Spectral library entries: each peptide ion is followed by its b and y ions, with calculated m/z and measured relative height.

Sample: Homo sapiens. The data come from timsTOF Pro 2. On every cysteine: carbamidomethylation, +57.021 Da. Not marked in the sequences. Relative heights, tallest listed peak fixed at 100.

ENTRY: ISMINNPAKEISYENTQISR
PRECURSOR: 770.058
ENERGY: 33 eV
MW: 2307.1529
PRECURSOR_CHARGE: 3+
#, m/z (Th), Abundance, assignment
1, 375.235, 24, y(3)
2, 424.217, 14, y(7)^2
3, 445.248, 34, b(4)
4, 503.294, 63, y(4)
5, 505.749, 57, y(8)^2
6, 549.784, 29, b(10)^2
7, 559.291, 54, b(5)
8, 604.341, 13, y(5)
9, 606.326, 11, b(11)^2
10, 649.842, 31, b(12)^2
11, 673.334, 51, b(6)
12, 718.384, 69, y(6)
13, 770.387, 54, b(7)
14, 818.420, 100, y(14)^2
15, 841.424, 39, b(8)
16, 847.427, 71, y(7)
17, 875.442, 64, y(15)^2
18, 903.441, 13, b(16)^2
19, 969.519, 13, b(9)
20, 989.005, 72, y(17)^2
21, 1010.490, 51, y(8)
22, 1054.526, 53, y(18)^2
23, 1097.522, 14, y(9)
24, 1098.042, 11, y(19)^2
25, 1098.561, 48, b(10)
26, 1211.645, 75, b(11)
27, 1298.677, 13, b(12)

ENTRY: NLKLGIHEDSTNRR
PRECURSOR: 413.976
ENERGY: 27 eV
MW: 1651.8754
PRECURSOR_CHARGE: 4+
#, m/z (Th), Abundance, assignment
1, 273.659, 97, y(4)^2
2, 317.175, 88, y(5)^2
3, 331.220, 34, y(2)
4, 374.688, 57, y(6)^2
5, 439.210, 100, y(7)^2
6, 469.313, 78, b(4)
7, 507.739, 40, y(8)^2
8, 526.335, 57, b(5)
9, 564.281, 100, y(9)^2
10, 592.792, 86, y(10)^2
11, 633.343, 58, y(5)
12, 649.334, 98, y(11)^2
13, 713.381, 71, y(12)^2
14, 748.370, 38, y(6)
15, 1014.471, 15, y(8)

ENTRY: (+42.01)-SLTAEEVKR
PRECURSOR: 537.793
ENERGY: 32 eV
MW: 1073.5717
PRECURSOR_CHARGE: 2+
#, m/z (Th), Abundance, assignment
1, 402.282, 35, y(3)
2, 531.325, 57, y(4)
3, 660.367, 24, y(5)
4, 731.405, 100, y(6)
5, 832.452, 42, y(7)
6, 900.467, 49, b(8)
7, 945.536, 12, y(8)

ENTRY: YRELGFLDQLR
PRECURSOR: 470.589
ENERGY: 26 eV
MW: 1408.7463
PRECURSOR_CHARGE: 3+
#, m/z (Th), Abundance, assignment
1, 175.119, 31, y(1)
2, 288.203, 37, y(2)
3, 322.690, 32, y(5)^2
4, 416.262, 9, y(3)
5, 449.214, 30, b(3)
6, 531.289, 100, y(4)
7, 619.320, 34, b(5)
8, 644.373, 46, y(5)
9, 766.388, 39, b(6)
10, 791.441, 10, y(6)
11, 848.462, 21, y(7)
12, 879.472, 8, b(7)

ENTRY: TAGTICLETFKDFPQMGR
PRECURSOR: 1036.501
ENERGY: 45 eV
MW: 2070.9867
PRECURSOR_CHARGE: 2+
#, m/z (Th), Abundance, assignment
1, 331.161, 80, b(4)
2, 588.292, 43, y(5)
3, 735.361, 74, y(6)
4, 846.403, 18, b(8)
5, 850.388, 100, y(7)
6, 1125.551, 49, y(9)
7, 1226.599, 38, y(10)
8, 1337.641, 36, b(12)
9, 1355.641, 98, y(11)
10, 1468.725, 39, y(12)

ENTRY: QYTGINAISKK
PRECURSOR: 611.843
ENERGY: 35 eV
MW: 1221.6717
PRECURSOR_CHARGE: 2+
#, m/z (Th), Abundance, assignment
1, 362.240, 100, y(3)
2, 393.177, 19, b(3)
3, 475.324, 59, y(4)
4, 546.361, 19, y(5)
5, 660.404, 76, y(6)
6, 830.509, 81, y(8)
7, 931.557, 66, y(9)
8, 1094.620, 60, y(10)

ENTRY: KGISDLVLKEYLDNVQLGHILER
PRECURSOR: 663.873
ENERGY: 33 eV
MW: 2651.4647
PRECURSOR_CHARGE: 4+
#, m/z (Th), Abundance, assignment
1, 304.162, 30, y(2)
2, 417.246, 58, y(3)
3, 419.251, 30, y(7)^2
4, 501.267, 24, b(5)
5, 530.330, 21, y(4)
6, 542.324, 36, b(10)^2
7, 589.836, 100, y(10)^2
8, 614.351, 48, b(6)
9, 623.856, 47, b(11)^2
10, 647.349, 24, y(11)^2
11, 667.389, 23, y(5)
12, 713.419, 47, b(7)
13, 724.410, 21, y(6)
14, 737.911, 35, b(13)^2
15, 785.423, 44, y(13)^2
16, 794.933, 87, b(14)^2
17, 826.503, 24, b(8)
18, 837.494, 31, y(7)
19, 913.992, 67, y(15)^2
20, 954.598, 25, b(9)
21, 965.553, 38, y(8)
22, 970.534, 48, y(16)^2
23, 1178.664, 9, y(10)
24, 1246.704, 21, b(11)
25, 1698.881, 35, y(14)

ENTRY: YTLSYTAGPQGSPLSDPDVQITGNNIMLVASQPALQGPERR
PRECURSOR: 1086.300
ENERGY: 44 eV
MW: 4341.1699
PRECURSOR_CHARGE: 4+
#, m/z (Th), Abundance, assignment
1, 729.345, 21, b(6)
2, 800.383, 53, b(7)
3, 1076.568, 100, y(20)^2
4, 1133.110, 21, y(21)^2
5, 1197.140, 53, y(22)^2

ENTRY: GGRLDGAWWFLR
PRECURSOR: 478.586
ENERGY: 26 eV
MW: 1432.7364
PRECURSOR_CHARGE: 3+
#, m/z (Th), Abundance, assignment
1, 407.204, 67, b(8)^2
2, 435.271, 63, y(3)
3, 499.262, 77, b(5)
4, 556.284, 31, b(6)
5, 621.351, 100, y(4)
6, 627.321, 80, b(7)
7, 807.430, 37, y(5)
8, 813.400, 52, b(8)

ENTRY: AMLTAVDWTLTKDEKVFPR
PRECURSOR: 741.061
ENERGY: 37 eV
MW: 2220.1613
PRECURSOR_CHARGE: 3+
#, m/z (Th), Abundance, assignment
1, 316.169, 40, b(3)
2, 388.227, 57, y(6)^2
3, 417.217, 19, b(4)
4, 419.240, 22, y(3)
5, 488.254, 76, b(5)
6, 509.788, 52, y(8)^2
7, 518.309, 31, y(4)
8, 560.311, 100, y(9)^2
9, 616.854, 10, y(10)^2
10, 646.404, 44, y(5)
11, 667.377, 25, y(11)^2
12, 760.417, 44, y(12)^2
13, 775.446, 39, y(6)
14, 817.930, 9, y(13)^2
15, 867.465, 20, y(14)^2
16, 902.983, 40, y(15)^2
17, 953.507, 81, y(16)^2
18, 1010.049, 10, y(17)^2
19, 1018.568, 10, y(8)
20, 1119.616, 22, y(9)
21, 1232.700, 21, y(10)
22, 1333.747, 40, y(11)

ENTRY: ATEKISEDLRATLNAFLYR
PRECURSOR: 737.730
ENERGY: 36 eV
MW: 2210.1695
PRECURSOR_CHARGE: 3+
#, m/z (Th), Abundance, assignment
1, 302.135, 30, b(3)
2, 430.230, 29, b(4)
3, 437.711, 23, b(8)^2
4, 499.277, 46, y(8)^2
5, 543.314, 15, b(5)
6, 572.304, 20, b(10)^2
7, 598.335, 21, y(4)
8, 630.346, 25, b(6)
9, 658.346, 32, b(12)^2
10, 669.372, 68, y(5)
11, 669.388, 100, y(11)^2
12, 726.902, 35, y(12)^2
13, 759.388, 21, b(7)
14, 783.415, 6, y(6)
15, 834.939, 36, y(14)^2
16, 874.415, 12, b(8)
17, 891.481, 27, y(15)^2
18, 955.528, 42, y(16)^2
19, 997.547, 17, y(8)
20, 1020.050, 33, y(17)^2
21, 1068.584, 28, y(9)
22, 1214.638, 6, b(11)